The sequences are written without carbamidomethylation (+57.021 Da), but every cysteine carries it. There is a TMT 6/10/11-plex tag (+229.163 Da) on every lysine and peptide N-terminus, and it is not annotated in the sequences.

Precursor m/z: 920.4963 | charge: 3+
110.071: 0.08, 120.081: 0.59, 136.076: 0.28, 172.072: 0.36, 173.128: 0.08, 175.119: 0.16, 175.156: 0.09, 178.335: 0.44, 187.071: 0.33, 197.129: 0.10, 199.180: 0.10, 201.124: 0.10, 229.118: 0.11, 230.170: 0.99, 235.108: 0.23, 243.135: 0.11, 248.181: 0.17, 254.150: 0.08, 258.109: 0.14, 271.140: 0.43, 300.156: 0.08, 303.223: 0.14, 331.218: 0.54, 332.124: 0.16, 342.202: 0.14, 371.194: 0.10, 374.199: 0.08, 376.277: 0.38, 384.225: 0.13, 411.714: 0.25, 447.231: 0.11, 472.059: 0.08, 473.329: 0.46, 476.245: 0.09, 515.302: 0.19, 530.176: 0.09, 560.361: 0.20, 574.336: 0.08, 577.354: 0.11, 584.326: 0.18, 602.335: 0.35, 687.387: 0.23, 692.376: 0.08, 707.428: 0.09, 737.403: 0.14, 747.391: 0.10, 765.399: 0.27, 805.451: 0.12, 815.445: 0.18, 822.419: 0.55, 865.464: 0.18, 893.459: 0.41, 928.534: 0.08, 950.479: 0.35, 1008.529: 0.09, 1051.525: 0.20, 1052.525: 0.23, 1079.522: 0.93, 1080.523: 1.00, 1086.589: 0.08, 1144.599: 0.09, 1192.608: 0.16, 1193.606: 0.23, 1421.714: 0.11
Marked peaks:
| m/z | ion |
|---|---|
| 376.28 | y1 |
| 577.35 | y3 |
| 692.38 | y4 |
| 805.45 | y5 |
| 687.39 | b4 |
| 815.45 | b5 |
| 928.53 | b6 |
| 1144.60 | b8 |
| 515.30 | y7-NH3++ |
| 1086.59 | y8-NH3 |
| 1192.61 | y20-H2O++ |
| 230.17 | tag ion |
Proposed peptide: QTLDQLSEIGQDVGQLLDNSK
Probability: 90%
Monoisotopic mass: 2758.4754 Da
Precursor mass error: -3.0 ppm
Explained intensity: 18%
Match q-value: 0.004
Organism: Homo sapiens
Observed mass: 2758.467 Da
Stretches of unproven order: Q1-D4, S7-E8, I9-L16, N19-S20

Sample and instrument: This one is from Homo sapiens. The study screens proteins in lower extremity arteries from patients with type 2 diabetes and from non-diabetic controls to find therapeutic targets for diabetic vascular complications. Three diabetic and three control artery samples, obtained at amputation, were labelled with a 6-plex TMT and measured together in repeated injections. Sample conditions: material: lower extremity artery. Digest: trypsin. The spectra come from TripleTOF 5600, and fragmentation was by HCD.